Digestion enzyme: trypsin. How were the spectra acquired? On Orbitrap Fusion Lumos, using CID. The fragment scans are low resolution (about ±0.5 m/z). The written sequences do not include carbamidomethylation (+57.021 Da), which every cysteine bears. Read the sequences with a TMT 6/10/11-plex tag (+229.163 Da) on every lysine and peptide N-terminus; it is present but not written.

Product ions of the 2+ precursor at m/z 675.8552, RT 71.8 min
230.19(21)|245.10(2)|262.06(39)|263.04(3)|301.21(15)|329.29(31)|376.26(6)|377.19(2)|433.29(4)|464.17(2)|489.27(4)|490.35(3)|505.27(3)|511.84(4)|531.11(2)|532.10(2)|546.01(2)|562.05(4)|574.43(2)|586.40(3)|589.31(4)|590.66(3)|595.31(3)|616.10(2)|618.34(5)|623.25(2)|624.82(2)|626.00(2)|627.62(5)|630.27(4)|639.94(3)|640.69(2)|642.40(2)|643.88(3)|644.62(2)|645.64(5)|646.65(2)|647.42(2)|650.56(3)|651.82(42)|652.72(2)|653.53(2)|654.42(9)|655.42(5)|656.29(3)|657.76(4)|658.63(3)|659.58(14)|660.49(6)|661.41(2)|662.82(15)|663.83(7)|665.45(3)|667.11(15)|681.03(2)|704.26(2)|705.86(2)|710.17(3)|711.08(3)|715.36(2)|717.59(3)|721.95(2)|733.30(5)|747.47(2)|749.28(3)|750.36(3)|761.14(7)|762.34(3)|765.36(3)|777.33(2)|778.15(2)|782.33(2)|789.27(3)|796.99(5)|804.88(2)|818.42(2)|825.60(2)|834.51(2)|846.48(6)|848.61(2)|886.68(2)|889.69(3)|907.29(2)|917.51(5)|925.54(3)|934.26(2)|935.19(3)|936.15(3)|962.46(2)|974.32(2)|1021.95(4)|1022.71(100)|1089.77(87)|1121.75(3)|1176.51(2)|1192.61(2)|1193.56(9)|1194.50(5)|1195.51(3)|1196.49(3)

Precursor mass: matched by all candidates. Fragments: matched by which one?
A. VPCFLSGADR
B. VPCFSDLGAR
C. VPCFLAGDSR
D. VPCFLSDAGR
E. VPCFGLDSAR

C
Matched b and y ion counts: 11 for A, 11 for B, 16 for C, 11 for D and 9 for E.

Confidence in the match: 99%
Labelled peaks: 262.06 is y2; 505.27 is y5; 618.34 is y6; 765.36 is y7; 925.54 is y8; 1022.71 is y9; 329.29 is b1; 586.40 is b3; 733.30 is b4; 846.48 is b5; 917.51 is b6; 1089.77 is b8; 1176.51 is b9; 245.10 is y2-NH3; 715.36 is b4-H2O; 301.21 is a1; 667.11 is parent-H2O++